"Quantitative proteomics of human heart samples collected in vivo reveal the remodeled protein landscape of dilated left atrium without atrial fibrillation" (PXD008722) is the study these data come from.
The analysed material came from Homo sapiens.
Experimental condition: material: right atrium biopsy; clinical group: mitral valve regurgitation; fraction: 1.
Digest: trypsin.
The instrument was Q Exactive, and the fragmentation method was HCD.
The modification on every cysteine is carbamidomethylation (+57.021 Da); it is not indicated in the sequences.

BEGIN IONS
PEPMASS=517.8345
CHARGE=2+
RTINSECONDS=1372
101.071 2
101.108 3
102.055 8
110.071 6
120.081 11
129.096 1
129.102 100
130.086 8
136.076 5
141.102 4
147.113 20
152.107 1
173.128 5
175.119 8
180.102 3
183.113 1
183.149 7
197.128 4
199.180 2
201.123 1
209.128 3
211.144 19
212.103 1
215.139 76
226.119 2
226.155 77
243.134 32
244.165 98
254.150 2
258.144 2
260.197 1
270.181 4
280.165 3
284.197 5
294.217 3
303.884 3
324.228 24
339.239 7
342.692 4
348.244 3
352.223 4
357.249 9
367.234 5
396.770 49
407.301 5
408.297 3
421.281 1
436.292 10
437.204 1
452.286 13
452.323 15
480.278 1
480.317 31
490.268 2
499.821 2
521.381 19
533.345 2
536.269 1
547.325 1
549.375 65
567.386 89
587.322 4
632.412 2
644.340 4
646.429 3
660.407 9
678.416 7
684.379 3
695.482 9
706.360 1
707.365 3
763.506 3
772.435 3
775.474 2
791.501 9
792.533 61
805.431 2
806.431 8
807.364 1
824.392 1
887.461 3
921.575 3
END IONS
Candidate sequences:
1) LEPKPIIPK, 99%
Formula: C50H87N11O12; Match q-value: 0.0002; Stretches of unproven order: P5-I6
Matched peaks:
147.113 y1
244.165 y2
357.249 y3
567.386 y5
284.197 y5 2+
695.482 y6
348.244 y6 2+
792.533 y7
396.770 y7 2+
921.575 y8
243.134 b2
678.416 b6
791.501 b7
129.102 y1-H2O
130.086 y1-NH3
226.155 y2-H2O
339.239 y3-H2O
452.323 y4-H2O
452.286 y8-H2O 2+
547.325 b5-H2O
660.407 b6-H2O
215.139 a2
763.506 a7
183.149 internal-PI-CO
211.144 internal-PI
324.228 internal-PII
421.281 internal-PIIP
436.292 internal-PKPI
549.375 internal-PKPII
646.429 internal-PKPIIP
101.108 imm(K)
102.055 imm(E)